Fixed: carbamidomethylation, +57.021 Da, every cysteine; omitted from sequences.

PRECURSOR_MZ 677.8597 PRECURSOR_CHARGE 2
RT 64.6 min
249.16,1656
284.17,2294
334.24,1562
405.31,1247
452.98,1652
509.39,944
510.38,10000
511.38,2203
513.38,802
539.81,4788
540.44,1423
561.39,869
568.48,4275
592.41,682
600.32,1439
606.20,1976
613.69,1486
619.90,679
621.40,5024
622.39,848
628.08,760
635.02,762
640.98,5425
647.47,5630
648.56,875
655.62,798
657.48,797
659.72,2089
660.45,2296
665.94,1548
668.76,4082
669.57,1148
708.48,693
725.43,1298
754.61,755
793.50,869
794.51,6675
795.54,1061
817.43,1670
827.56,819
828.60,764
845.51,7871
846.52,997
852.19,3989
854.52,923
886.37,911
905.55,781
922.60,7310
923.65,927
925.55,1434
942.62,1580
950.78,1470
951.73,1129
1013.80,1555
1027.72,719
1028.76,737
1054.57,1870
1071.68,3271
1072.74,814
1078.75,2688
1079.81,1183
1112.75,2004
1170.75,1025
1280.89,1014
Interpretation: IYGVQFHPEVR[+10.0083]
Certainty: 99%
Alternative assignments: none close
Chemical formula: C57[13C]6H93N13[15N]4O16; Species: Staphylococcus aureus; Order not fixed by the main ion series: none
Annotation:
510.38: y4
845.51: b7
922.60: y7
794.51: y6
647.47: y5
621.40: y10++
539.81: y9++
668.76: p-H2O++
1071.68: b9
1078.75: y9
284.17: y2
1054.57: b9-NH3
942.62: b8
334.24: b3
925.55: b8-NH3
405.31: a4
1079.81: y9 isotope
795.54: y6 isotope
1170.75: b10
846.52: b7 isotope
923.65: y7 isotope
648.56: y5 isotope
561.39: b5
827.56: b7-H2O
1072.74: b9 isotope
905.55: y7-NH3
708.48: b6

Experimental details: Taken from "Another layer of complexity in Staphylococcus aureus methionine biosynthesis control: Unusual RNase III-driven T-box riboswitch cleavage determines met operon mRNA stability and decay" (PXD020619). The biological source of the sample is Staphylococcus aureus subsp. aureus str. Newman. Digestion protease: trypsin. The data were collected using CID fragmentation. Fragments were measured at unit resolution, so match them within 0.5 m/z.